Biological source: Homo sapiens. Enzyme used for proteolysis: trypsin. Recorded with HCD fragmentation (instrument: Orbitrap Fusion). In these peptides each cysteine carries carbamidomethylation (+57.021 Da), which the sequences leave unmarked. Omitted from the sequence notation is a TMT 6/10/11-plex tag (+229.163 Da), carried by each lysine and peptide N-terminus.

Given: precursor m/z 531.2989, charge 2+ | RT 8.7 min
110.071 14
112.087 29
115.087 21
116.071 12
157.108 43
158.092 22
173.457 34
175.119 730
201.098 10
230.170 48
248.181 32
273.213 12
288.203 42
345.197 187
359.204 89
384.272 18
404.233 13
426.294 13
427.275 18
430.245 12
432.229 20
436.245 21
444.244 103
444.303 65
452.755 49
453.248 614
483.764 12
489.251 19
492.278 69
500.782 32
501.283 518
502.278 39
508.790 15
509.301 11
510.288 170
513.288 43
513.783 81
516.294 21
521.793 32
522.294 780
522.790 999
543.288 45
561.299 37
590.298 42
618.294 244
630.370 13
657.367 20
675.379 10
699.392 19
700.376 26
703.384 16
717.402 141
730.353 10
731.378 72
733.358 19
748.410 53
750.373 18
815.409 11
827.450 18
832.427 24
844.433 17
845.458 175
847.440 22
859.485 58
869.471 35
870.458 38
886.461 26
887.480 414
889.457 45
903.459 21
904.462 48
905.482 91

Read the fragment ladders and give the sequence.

For the precursor at m/z 531.2989 in charge state 2+, the neutral mass is 1060.583 Da.

The y ladder begins at 19.018 (water plus a proton) and is read from the C-terminus:
y1 175.119: +156.101 = R
y3 444.303: +269.184 = possibly L/I + R
y? 630.370: +186.067 = possibly W, or A + D, or E + G
y? 717.402: +87.032 = S
From the end of the y ladder to the whole peptide (MH+): 344.19 = D with the terminal +229.16

b ladder from the N-terminus, baseline proton = 1.007:
b1 345.197: +344.190 = D with the terminal +229.16
b2 432.229: +87.032 = S
b3 489.251: +57.022 = G
b4 618.294: +129.043 = E
b5 731.378: +113.084 = L/I
b6 887.480: +156.102 = R
MH+ less water exceeds the last b ion by 156.10, corresponding to R

The peptide that matches is DSGELRR, with a calculated mass of 1060.583 Da. The ladders do not distinguish L from I.

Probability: 98%
Explained peaks: 175.119 (y1), 444.303 (y3), 630.370 (y5), 717.402 (y6), 359.204 (y6²⁺), 345.197 (b1), 432.229 (b2), 489.251 (b3), 618.294 (b4), 731.378 (b5), 887.480 (b6), 444.244 (b6²⁺), 157.108 (y1-H2O), 158.092 (y1-NH3), 426.294 (y3-H2O), 427.275 (y3-NH3), 699.392 (y6-H2O), 700.376 (y6-NH3), 869.471 (b6-H2O), 870.458 (b6-NH3), 404.233 (a2), 590.298 (a4), 703.384 (a5), 859.485 (a6), 522.294 (p-H2O²⁺), 522.790 (p-NH3²⁺), 112.087 (imm R-NH3), 230.170 (intact tag)